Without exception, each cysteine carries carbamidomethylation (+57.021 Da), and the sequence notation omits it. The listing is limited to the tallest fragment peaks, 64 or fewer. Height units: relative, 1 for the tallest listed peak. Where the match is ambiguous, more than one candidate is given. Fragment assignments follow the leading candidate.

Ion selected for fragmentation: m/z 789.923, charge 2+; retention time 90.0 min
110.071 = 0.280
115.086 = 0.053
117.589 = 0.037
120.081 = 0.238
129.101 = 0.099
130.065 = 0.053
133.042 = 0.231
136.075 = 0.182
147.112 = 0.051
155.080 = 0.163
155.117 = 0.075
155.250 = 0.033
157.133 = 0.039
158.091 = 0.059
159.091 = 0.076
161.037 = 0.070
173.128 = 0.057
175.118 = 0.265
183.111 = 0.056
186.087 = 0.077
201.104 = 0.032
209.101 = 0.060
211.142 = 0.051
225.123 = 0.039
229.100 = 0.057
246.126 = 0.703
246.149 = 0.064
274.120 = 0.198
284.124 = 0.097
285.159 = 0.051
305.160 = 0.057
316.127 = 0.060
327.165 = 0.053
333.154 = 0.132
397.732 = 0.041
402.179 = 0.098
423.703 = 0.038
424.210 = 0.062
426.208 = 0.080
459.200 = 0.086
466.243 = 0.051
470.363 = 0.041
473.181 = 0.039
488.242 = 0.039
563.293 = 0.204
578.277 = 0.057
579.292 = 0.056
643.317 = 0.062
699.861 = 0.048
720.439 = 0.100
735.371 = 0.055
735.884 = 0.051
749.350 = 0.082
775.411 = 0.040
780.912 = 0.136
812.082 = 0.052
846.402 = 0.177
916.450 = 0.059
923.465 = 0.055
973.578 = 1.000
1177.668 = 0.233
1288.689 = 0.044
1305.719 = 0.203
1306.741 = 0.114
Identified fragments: y1 (175.12) | y6 (720.44) | y9 (973.58) | y11 (1177.67) | y12 (1305.72) | b2 (274.12) | b3 (402.18) | b4 (459.20) | y1-NH3 (158.09) | y12-NH3 (1288.69) | a1 (133.04) | a2 (246.13) | prec-H2O^2+ (780.91) | int PG (155.08) | int QG (186.09) | int QGF (333.15) | Imm-F (120.08)
Peptide call: CIQGFPGVSFVLVR
Certainty: highly likely, 90%
PTMs: only the fixed ones | Chemical formula: C73H115N19O18S | Monoisotopic mass: 1577.8388 Da | Explained intensity: 55% | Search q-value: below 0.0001 | Source protein: 2-aminoethylphosphonate--pyruvate transaminase (phnW, A0A0K2G858) | Order not fixed by the main ion series: C1-I2, P6-V8, S9-V13

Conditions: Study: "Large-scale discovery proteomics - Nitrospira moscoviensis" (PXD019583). Sample from Nitrospira moscoviensis. The peptides result from digestion with trypsin. MS/MS acquired on Q Exactive.